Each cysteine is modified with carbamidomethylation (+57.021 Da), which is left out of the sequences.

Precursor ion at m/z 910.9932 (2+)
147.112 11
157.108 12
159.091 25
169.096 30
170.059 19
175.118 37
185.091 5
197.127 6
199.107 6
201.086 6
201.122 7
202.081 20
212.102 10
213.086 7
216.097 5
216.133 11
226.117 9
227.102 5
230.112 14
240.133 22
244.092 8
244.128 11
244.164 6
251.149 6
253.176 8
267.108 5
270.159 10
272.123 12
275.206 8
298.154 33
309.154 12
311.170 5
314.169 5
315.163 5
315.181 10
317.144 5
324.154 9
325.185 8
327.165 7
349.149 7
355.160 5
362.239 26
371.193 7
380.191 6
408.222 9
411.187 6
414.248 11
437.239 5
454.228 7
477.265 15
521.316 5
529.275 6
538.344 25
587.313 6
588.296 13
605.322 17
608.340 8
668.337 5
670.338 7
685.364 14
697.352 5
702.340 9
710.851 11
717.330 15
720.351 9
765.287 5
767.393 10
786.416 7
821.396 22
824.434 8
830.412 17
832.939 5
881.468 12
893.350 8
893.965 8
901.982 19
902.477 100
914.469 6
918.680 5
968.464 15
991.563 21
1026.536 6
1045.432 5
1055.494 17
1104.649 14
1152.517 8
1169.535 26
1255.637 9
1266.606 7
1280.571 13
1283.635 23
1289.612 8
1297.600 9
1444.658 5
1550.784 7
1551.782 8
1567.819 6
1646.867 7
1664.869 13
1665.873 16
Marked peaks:
175.118 y1
538.344 y4
991.563 y8
1104.649 y9
1567.819 y13
1664.869 y14
832.939 y14^2
717.330 b6
830.412 b7
1026.536 b9
1283.635 b11
710.851 b12^2
767.393 b13^2
1646.867 b14
157.108 y1-18
521.316 y4-17
608.340 y10-18^2
1550.784 y13-17
1266.606 b11-17
702.340 b12-17^2
1255.637 a11
901.982 parent-18^2
902.477 parent-17^2
325.185 int. PVQ
380.191 int. EHL
454.228 int. PVQE
1551.782 y13-17 isotope
1665.873 y14 isotope
Putative IDs: {"RPNYGEIPVQEHLLR": "secure"}
Chemical formula: C81H129N25O23
Share of listed intensity explained: 37%
Bonds covered: 9 of 14
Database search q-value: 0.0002
Protein match: Cytospin-A (SPECC1L, Q69YQ0)
Position in protein: 905-919

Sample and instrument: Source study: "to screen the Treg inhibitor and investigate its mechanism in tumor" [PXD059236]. Sample species: Homo sapiens. Enzyme used for proteolysis: trypsin. Which instrument and fragmentation? Orbitrap Fusion Lumos and HCD.